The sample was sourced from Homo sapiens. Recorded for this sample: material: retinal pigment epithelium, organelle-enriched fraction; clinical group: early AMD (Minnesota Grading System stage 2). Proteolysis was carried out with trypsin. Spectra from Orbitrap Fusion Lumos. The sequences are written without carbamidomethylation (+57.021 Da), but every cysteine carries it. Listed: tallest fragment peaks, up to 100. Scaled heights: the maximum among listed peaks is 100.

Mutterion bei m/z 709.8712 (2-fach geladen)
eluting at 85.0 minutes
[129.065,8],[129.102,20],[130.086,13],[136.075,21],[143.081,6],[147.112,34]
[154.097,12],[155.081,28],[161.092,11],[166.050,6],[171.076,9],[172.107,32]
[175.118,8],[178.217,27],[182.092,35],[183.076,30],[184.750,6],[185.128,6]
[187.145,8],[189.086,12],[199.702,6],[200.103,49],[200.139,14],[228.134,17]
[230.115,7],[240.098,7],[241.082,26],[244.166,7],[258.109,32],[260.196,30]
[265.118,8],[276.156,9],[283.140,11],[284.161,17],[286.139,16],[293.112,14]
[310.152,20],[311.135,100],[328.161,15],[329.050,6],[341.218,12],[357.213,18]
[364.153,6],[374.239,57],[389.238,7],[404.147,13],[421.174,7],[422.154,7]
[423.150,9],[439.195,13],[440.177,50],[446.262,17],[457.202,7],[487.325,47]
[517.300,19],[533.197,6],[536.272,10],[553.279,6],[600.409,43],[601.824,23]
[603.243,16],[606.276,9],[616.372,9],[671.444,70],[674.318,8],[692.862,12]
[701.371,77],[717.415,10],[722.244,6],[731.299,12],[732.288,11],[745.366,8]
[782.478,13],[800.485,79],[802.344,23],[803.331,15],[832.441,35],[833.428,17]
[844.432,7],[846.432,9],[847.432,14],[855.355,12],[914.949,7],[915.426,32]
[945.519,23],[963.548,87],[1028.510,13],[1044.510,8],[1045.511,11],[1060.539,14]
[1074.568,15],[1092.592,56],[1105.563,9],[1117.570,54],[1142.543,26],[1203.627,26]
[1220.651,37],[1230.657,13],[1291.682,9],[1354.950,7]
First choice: STLGDLDTVAGLEK
Chance of being right: 0.99
Modified residues: none | Elemental formula: C60H103N15O24 | Backbone bonds with an ion: 12 of 13 | Source protein: Myomegalin (PDE4DIP, Q5VU43) | Location: 740-753 | Protein's organism: Homo sapiens | Stretches of unproven order: S1-T2
Assigned peaks: prec-NH3(2+) (701.371), y11 (1117.570), y8 (832.441), y1 (147.112), y9 (945.519), y1-H2O (129.102), y5 (517.300), y4 (446.262), b3-H2O (284.161), y10 (1060.539), y1-NH3 (130.086), y12 (1230.657), b2 (189.086), a2 (161.092), y7 (717.415), y6 (616.372), y2 (276.156), b2-H2O (171.076), y3 (389.238)
Looks chimeric with: QAQEYEALLNIK, 2+, precursor 710.38. Ions: b2 (200.103), y2 (260.196), b3 (328.161), y3 (374.239), b4 (457.202), y4 (487.325), y5 (600.409), y6 (671.444), y7 (800.485), y8 (963.548), y9 (1092.592), y10 (1220.651), y11 (1291.682)